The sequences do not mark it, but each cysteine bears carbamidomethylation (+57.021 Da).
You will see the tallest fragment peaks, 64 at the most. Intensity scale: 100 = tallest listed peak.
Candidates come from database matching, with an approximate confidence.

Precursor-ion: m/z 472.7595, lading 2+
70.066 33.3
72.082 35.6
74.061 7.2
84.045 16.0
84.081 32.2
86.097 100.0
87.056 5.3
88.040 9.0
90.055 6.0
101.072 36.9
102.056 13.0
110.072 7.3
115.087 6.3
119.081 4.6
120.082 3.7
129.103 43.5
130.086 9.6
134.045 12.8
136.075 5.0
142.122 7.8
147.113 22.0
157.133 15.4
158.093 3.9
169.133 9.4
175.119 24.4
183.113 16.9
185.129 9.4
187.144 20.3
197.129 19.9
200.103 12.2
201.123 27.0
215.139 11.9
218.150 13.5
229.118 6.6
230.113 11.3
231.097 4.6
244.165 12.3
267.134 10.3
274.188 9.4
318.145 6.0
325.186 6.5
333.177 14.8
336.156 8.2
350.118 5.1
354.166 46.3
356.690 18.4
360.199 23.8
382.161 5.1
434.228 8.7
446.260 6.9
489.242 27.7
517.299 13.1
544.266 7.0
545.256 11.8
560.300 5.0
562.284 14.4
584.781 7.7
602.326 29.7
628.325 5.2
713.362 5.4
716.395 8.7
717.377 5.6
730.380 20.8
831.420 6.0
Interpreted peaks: 175.119 y1 +R | 360.199 y4 +GGA | 489.242 y5 +E | 602.326 y6 +I | 730.380 y7 +Q | 215.139 b2 +LT | 158.093 y1-NH3 | 713.362 y7-NH3 | 356.690 y7-H2O 2+ | 197.129 b2-H2O | 325.186 b3-H2O | 187.144 a2 | 74.061 imm T | 84.045 imm E-H2O | 86.097 imm L/I | 101.072 imm Q | 102.056 imm E
Candidates:
1. LTQIEGGAR	99%
PTMs: none
Intensity explained: 40%
Bonds covered: 5 of 8
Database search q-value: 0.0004
Protein match: Uncharacterized protein (MXAN_1651, Q1DBS0)
Location: 125-133
Protein's organism: Myxococcus xanthus

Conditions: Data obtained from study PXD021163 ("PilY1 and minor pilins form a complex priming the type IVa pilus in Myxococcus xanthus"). Material from Myxococcus xanthus DK 1622 was analysed. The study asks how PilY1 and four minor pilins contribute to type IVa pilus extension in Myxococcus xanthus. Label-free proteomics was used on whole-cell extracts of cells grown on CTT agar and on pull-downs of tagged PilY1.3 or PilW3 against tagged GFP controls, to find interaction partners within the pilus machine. Proteins were cut into peptides with trypsin. Instrument for these spectra: Q Exactive.